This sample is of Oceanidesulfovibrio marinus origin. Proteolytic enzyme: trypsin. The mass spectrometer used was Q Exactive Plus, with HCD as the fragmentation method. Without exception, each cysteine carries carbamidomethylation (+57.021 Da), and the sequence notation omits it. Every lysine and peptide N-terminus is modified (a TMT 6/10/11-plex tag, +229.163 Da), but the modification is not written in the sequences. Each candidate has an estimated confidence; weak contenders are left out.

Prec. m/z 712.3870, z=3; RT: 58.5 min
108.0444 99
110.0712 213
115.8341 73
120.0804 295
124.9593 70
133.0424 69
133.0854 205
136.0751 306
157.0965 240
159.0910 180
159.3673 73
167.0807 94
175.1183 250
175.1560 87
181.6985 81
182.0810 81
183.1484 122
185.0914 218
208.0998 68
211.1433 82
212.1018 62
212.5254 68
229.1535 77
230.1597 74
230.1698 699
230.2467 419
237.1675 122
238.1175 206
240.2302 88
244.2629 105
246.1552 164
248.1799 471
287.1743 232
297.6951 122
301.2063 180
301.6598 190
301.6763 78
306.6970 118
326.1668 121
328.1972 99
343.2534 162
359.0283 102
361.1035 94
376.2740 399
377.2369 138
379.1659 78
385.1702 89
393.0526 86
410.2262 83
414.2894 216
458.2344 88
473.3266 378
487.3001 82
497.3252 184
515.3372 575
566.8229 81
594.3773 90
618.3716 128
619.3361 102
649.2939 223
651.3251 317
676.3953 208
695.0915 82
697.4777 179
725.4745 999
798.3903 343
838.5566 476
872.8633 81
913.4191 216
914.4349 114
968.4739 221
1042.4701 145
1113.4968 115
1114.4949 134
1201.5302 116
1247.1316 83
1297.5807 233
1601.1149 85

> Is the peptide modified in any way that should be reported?
No, none to report.

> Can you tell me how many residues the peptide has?
17 residues in total.

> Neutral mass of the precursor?
The m/z less the proton mass (1.00728), all multiplied by 3, is 2134.139 Da.

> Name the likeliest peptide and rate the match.
AITPILPSAEDFPFTMR
Match probability: 99%

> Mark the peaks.
y1	175.1183
y5	651.3251
y5^2	326.1668
y6	798.3903
y7	913.4191
y8	1042.4701
y9	1113.4968
y11	1297.5807
y11^2	649.2939
b1	301.2063
b2	414.2894
b3	515.3372
b5	725.4745
b6	838.5566
b3-18	497.3252
b4-18	594.3773
a5	697.4777
PSAE internal	385.1702
Imm-F	120.0804
tag ion	230.1698
y9 13C	1114.4949

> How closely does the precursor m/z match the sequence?
Since the calculated m/z is 712.3851, the error works out to +2.6 ppm.

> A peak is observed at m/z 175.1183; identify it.
The ion y1 accounts for m/z 175.1183: the last residue (R), charge 1+.

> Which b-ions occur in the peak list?
b1, b2, b3, b5 and b6.